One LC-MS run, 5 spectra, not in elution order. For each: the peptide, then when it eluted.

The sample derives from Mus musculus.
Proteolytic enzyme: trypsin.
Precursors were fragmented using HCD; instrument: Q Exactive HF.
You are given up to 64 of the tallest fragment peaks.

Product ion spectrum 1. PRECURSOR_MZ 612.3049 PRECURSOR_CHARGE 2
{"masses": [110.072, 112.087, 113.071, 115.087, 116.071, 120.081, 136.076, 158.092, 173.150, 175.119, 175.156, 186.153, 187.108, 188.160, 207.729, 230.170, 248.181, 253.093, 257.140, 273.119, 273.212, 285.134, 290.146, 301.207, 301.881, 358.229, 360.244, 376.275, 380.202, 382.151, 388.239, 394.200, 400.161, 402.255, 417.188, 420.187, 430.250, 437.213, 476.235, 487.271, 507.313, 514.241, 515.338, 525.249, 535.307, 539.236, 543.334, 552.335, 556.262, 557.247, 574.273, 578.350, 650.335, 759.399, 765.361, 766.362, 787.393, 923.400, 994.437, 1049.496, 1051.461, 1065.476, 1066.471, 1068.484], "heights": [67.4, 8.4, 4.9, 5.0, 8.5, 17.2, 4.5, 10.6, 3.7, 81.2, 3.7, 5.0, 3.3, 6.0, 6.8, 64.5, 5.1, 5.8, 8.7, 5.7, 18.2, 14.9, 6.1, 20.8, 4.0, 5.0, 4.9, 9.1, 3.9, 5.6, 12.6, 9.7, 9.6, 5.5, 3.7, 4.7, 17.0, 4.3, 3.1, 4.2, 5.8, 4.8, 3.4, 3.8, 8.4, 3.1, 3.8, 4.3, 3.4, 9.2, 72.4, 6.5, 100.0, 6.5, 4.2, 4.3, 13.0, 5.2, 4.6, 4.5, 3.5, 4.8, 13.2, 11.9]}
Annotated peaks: 175.12 -> y(1) +R, 290.15 -> y(2) +D, 437.21 -> y(3) +F, 574.27 -> y(4) +H, 923.40 -> y(7) +SFN[Deamidated], 301.21 -> b(1) +[TMT6plex]-A, 388.24 -> b(2) +S, 535.31 -> b(3) +F, 650.34 -> b(4) +N[Deamidated], 787.39 -> b(5) +H, 394.20 -> b(5)^2, 1049.50 -> b(7) +FD, 525.25 -> b(7)^2, 158.09 -> y(1)-17, 273.12 -> y(2)-17, 420.19 -> y(3)-17, 556.26 -> y(4)-18, 557.25 -> y(4)-17, 273.21 -> a(1), 360.24 -> a(2), 507.31 -> a(3), 759.40 -> a(5), 253.09 -> internal-N[Deamidated]H, 257.14 -> internal-HF-28, 285.13 -> internal-HF, 400.16 -> internal-FN[Deamidated]H, 110.07 -> H immonium, 112.09 -> R-17 immonium, 120.08 -> F immonium, 230.17 -> cleaved tag
Peptide matches:
  [TMT6plex]-ASFN[Deamidated]HFDR (0.99)
tR = 54.7 min

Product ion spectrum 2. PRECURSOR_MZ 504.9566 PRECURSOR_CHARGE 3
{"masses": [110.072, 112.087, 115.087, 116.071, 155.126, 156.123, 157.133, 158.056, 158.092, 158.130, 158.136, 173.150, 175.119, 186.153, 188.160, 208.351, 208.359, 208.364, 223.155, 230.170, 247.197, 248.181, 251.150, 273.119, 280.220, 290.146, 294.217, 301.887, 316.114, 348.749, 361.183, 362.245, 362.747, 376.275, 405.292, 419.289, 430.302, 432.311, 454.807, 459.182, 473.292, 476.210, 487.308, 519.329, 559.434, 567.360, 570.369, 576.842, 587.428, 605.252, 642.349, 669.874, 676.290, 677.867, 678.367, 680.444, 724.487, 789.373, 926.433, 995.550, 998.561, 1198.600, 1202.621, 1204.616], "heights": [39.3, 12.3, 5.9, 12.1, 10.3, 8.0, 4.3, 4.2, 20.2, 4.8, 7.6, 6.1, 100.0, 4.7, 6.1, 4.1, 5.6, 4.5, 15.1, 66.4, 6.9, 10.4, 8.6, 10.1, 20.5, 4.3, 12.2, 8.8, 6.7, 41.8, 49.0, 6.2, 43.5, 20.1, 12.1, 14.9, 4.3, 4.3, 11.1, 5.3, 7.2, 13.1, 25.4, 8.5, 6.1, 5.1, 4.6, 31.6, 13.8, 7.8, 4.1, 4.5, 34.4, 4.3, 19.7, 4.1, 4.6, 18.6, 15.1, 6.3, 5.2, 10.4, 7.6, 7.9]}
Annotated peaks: 175.12 -> y(1) +R, 290.15 -> y(2) +D, 361.18 -> y(3) +A, 476.21 -> y(4) +D, 605.25 -> y(5) +E, 676.29 -> y(6) +A, 789.37 -> y(7) +I, 926.43 -> y(8) +H, 587.43 -> b(1) +[TMT6plex]-K[TMT6plex], 294.22 -> b(1)^2, 724.49 -> b(2) +H, 362.75 -> b(2)^2, 419.29 -> b(3)^2 +I, 454.81 -> b(4)^2 +A, 519.33 -> b(5)^2 +E, 576.84 -> b(6)^2 +D, 669.87 -> b(8)^2 +AD, 158.09 -> y(1)-17, 273.12 -> y(2)-17, 459.18 -> y(4)-17, 559.43 -> a(1), 223.16 -> internal-HI-28, 251.15 -> internal-HI, 316.11 -> internal-AED, 110.07 -> H immonium, 112.09 -> R-17 immonium, 230.17 -> cleaved tag
Peptide matches:
  [TMT6plex]-K[TMT6plex]HIAEDADR (0.99)
tR = 29.7 min

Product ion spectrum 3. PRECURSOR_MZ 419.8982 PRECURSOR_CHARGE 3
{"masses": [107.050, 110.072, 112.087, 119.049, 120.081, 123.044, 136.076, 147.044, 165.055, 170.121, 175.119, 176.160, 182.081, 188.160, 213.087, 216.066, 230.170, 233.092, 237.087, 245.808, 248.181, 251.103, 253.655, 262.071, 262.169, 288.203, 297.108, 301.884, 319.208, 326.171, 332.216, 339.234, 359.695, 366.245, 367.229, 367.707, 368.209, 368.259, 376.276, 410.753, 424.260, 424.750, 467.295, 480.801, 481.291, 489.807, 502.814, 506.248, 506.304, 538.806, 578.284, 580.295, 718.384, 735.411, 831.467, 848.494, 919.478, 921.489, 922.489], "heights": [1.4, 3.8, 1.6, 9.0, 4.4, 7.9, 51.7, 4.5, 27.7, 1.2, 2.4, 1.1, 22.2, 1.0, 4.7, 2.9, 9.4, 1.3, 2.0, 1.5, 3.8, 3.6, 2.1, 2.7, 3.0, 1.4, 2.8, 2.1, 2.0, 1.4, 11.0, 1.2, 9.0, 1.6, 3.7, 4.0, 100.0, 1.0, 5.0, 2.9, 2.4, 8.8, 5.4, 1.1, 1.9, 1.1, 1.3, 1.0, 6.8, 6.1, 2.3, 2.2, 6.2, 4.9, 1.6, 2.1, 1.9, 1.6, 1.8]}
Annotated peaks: 182.08 -> y(1) +Y, 297.11 -> y(2) +D, 367.23 -> b(1) +[TMT6plex]-H, 262.17 -> b(2)^2 +R, 735.41 -> b(4) +PD, 368.21 -> b(4)^2, 848.49 -> b(5) +L, 424.75 -> b(5)^2, 481.29 -> b(6)^2 +I, 538.81 -> b(7)^2 +D, 506.30 -> b(2)-17, 253.66 -> b(2)-17^2, 718.38 -> b(4)-17, 359.70 -> b(4)-17^2, 831.47 -> b(5)-17, 339.23 -> a(1), 213.09 -> internal-PD, 326.17 -> internal-PDL, 110.07 -> H immonium, 112.09 -> R-17 immonium, 136.08 -> Y immonium, 230.17 -> cleaved tag
Peptide matches:
  [TMT6plex]-HRPDLIDY (0.99)
tR = 59.5 min

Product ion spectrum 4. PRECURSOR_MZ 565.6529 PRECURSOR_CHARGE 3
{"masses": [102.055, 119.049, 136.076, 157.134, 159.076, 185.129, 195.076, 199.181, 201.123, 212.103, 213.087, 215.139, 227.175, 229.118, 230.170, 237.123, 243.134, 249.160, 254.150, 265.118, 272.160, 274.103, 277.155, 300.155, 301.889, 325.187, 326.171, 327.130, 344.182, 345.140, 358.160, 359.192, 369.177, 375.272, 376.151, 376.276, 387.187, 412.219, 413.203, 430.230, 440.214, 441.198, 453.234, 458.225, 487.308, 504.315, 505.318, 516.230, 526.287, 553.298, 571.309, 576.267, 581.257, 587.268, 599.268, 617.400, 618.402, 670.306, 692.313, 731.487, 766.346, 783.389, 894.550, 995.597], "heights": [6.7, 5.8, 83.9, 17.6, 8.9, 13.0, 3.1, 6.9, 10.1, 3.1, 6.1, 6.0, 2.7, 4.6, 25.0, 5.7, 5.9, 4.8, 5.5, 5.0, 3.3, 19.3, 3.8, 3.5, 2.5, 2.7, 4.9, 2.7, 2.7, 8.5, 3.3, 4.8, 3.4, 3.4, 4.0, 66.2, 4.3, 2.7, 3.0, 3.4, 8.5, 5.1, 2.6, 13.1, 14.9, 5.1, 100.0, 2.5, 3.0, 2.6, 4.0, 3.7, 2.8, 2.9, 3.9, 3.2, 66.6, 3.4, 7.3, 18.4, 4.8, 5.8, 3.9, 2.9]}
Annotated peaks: 376.28 -> y(1) +K[TMT6plex], 505.32 -> y(2) +E, 618.40 -> y(3) +L, 731.49 -> y(4) +L, 894.55 -> y(5) +Y, 995.60 -> y(6) +T, 185.13 -> b(2) +LA, 272.16 -> b(3) +S, 458.23 -> b(5) +AD, 571.31 -> b(6) +I, 487.31 -> y(2)-18, 254.15 -> b(3)-18, 325.19 -> b(4)-18, 440.21 -> b(5)-18, 553.30 -> b(6)-18, 783.39 -> b(8)-18, 157.13 -> a(2), 430.23 -> a(5), 159.08 -> internal-AS, 199.18 -> internal-LL-28, 201.12 -> internal-DI-28, 215.14 -> internal-IE-28, 227.18 -> internal-LL, 229.12 -> internal-DI, 237.12 -> internal-TY-28, 243.13 -> internal-IE, 249.16 -> internal-YL-28, 265.12 -> internal-TY, 274.10 -> internal-SAD, 277.16 -> internal-YL, 300.16 -> internal-ADI, 326.17 -> internal-IET-18, 344.18 -> internal-IET, 345.14 -> internal-ASAD, 358.16 -> internal-DIE, 387.19 -> internal-SADI, 102.06 -> E immonium, 136.08 -> Y immonium, 230.17 -> cleaved tag
Peptide matches:
  LASADIETYLLEK[TMT6plex] (0.99)
tR = 118.8 min

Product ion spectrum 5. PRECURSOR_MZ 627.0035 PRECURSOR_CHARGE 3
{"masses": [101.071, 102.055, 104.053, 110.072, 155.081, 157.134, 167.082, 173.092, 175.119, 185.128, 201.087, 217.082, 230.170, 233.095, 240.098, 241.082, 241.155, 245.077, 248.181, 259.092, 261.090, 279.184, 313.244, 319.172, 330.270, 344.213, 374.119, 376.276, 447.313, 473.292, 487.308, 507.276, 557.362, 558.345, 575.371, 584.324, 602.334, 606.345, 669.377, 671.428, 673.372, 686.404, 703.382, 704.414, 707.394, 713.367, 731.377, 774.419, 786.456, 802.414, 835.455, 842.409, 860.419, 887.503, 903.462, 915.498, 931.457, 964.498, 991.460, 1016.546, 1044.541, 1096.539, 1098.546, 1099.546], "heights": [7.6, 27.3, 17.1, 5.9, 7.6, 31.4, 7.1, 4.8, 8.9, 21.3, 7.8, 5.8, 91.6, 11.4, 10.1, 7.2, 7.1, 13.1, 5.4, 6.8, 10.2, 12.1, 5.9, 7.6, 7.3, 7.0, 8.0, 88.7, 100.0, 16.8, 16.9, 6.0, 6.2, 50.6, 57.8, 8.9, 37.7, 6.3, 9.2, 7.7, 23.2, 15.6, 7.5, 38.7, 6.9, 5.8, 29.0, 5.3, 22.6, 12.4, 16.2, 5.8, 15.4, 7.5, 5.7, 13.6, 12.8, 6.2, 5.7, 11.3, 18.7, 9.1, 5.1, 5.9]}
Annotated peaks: 376.28 -> y(1) +K[TMT6plex], 447.31 -> y(2) +A, 575.37 -> y(3) +Q, 704.41 -> y(4) +E, 835.46 -> y(5) +M, 964.50 -> y(6) +E, 185.13 -> b(2) +LA, 671.43 -> b(4) +EK[TMT6plex], 786.46 -> b(5) +D, 915.50 -> b(6) +E, 1044.54 -> b(7) +E, 557.36 -> y(3)-18, 558.35 -> y(3)-17, 686.40 -> y(4)-18, 157.13 -> a(2), 887.50 -> a(6), 1016.55 -> a(7), 173.09 -> internal-AE-28, 201.09 -> internal-AE, 217.08 -> internal-DE-28, 233.10 -> internal-EM-28, 241.08 -> internal-EE-18, 245.08 -> internal-DE, 259.09 -> internal-EE, 261.09 -> internal-EM, 374.12 -> internal-DEE, 473.29 -> internal-K[TMT6plex]D, 487.31 -> internal-EK[TMT6plex], 584.32 -> internal-EK[TMT6plex]D-18, 602.33 -> internal-EK[TMT6plex]D, 673.37 -> internal-AEK[TMT6plex]D, 731.38 -> internal-EK[TMT6plex]DE, 101.07 -> Q immonium, 102.06 -> E immonium, 104.05 -> M immonium, 230.17 -> cleaved tag
Peptide matches:
  LAEK[TMT6plex]DEEMEQAK[TMT6plex] (0.99)
tR = 52.8 min